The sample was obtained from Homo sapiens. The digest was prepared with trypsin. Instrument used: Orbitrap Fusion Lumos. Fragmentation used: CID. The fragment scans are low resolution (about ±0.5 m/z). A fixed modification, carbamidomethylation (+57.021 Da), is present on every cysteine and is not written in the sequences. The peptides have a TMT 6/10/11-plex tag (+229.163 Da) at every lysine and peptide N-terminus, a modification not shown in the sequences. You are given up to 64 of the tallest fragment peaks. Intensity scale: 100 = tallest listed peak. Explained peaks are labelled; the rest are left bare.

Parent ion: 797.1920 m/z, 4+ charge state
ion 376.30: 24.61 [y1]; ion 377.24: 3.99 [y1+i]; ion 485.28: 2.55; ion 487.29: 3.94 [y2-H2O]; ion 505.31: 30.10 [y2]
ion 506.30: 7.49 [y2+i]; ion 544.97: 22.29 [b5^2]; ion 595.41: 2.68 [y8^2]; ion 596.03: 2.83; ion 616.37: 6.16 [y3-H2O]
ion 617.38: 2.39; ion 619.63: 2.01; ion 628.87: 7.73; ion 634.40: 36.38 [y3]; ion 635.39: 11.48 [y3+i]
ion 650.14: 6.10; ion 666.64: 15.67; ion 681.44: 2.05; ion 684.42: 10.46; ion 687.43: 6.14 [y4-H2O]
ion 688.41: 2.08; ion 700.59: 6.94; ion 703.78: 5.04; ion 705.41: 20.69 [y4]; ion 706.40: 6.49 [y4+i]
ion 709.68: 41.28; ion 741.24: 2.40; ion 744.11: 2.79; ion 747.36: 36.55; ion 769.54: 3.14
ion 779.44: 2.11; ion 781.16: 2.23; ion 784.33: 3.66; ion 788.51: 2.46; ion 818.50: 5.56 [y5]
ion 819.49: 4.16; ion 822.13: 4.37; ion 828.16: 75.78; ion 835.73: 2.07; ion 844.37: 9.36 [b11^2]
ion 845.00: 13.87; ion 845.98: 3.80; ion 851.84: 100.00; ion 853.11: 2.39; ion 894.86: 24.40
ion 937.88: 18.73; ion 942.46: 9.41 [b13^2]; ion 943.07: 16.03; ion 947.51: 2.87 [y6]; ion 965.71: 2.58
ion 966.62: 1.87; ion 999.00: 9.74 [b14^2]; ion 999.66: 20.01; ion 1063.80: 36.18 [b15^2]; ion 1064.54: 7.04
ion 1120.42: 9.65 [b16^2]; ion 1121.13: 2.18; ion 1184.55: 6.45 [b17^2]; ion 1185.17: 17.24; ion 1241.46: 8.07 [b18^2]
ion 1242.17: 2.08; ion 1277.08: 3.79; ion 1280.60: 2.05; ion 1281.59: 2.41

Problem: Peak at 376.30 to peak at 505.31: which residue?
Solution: They sit 129.01 apart, and that matches glutamate (E) (residue mass 129.04).

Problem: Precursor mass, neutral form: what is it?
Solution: 3184.739 Da, from (m/z − 1.00728) × 4.

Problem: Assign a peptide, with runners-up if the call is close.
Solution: {"EEDQKPLTSSNPVLELELAEEK": "high"}

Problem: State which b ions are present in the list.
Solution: b5, b11, b13, b14, b15, b16, b17 and b18.

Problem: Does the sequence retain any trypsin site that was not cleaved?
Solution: Zero missed sites.

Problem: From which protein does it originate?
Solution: Pre-mRNA-splicing factor 18 (PRPF18, Q99633), residues 53 to 74.

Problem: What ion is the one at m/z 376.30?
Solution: At m/z 376.30: y1, corresponding to the last residue (K), charge 1+.